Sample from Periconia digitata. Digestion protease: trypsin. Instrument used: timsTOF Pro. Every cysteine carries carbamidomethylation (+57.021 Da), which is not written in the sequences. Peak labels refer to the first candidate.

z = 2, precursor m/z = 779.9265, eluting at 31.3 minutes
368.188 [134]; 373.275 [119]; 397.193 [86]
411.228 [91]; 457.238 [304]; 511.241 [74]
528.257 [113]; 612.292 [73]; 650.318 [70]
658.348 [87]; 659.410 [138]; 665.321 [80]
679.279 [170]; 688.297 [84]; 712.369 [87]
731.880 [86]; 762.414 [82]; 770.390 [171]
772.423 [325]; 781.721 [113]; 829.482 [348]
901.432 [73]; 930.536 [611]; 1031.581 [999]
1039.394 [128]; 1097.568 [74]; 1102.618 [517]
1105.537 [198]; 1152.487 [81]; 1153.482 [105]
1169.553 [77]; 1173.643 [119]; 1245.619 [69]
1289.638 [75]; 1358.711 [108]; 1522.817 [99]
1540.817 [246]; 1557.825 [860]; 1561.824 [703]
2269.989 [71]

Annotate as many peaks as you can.
ion	m/z
b4-H2O	368.188
y3	373.275
b5	457.238
b6-NH3	511.241
b7-NH3	612.292
y7	829.482
b10	901.432
y8	930.536
y9	1031.581
y10	1102.618
b12-NH3	1169.553
y11	1173.643

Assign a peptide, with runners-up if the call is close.
* AISNAATTGNWVLIK, confident

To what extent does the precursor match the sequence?
theoretical_mz=779.9330; error=-8.4 ppm.